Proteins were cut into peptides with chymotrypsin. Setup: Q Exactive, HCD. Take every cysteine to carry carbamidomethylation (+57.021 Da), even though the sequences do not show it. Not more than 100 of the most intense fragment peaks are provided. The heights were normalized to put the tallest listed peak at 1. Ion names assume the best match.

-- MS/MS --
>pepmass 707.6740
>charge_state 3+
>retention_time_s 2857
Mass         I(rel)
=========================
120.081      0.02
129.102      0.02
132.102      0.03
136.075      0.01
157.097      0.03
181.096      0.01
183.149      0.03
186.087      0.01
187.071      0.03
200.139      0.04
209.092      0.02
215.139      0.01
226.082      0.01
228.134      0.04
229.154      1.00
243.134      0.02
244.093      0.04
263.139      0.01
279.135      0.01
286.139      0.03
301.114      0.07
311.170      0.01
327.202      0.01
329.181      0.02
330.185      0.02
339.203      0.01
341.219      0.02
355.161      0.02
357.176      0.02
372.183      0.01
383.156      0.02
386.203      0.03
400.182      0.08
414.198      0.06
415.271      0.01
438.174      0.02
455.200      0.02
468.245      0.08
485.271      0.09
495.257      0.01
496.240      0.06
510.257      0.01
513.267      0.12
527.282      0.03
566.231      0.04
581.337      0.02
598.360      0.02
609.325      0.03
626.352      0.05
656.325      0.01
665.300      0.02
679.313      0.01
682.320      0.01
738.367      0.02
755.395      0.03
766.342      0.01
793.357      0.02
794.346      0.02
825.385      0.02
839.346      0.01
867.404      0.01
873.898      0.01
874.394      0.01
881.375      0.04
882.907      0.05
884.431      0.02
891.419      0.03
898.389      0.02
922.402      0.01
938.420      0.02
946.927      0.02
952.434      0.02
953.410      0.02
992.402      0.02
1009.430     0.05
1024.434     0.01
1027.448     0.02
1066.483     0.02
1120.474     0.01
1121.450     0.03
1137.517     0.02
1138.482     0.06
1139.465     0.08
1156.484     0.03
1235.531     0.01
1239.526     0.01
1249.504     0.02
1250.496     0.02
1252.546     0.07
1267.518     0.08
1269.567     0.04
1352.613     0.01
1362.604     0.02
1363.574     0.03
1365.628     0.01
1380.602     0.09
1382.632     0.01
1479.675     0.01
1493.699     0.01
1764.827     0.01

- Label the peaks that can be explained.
  y(2) at 229.154 | b(5) at 513.267 | a(5) at 485.271 | b(4) at 400.182 | int GEN at 301.114 | b(5)-NH3 at 496.240 | int GENI at 414.198 | b(6) at 626.352 | b(16)++ at 882.907 | int NI-CO at 200.139 | int EN at 244.093 | int NI at 228.134 | b(2) at 157.097 | y(1) at 132.102 | b(6)-NH3 at 609.325 | b(3) at 286.139 | int GE at 187.071 | b(7) at 755.395 | int HNAD at 438.174 | int LE at 243.134 | b(4)-NH3 at 383.156 | b(17)-NH3++ at 938.420 | b(8) at 884.431 | b(15)++ at 825.385 | int NIL at 341.219 | b(7)-NH3 at 738.367 | b(17)++ at 946.927 | a(2) at 129.102 | int ENI at 357.176 | a(6) at 598.360 | int NA at 186.087 | b(16)-NH3++ at 874.394 | int EN-H2O at 226.082 | b(16) at 1764.827 | y(3)-H2O at 339.203 | b(16)-H2O++ at 873.898 | int LE-CO at 215.139 | b(8)-NH3 at 867.404 | b(5)-H2O at 495.257

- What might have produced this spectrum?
  #1 VGENILEESENLHNADQPL | 99%

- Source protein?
  Eukaryotic translation initiation factor 3 subunit C-like protein (EIF3CL, B5ME19), residues 421 to 439 (other genes whose proteins hold it: 1).

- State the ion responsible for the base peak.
  At m/z 229.154 the ion is y(2), which denotes the last 2 residues (PL), charge 1+.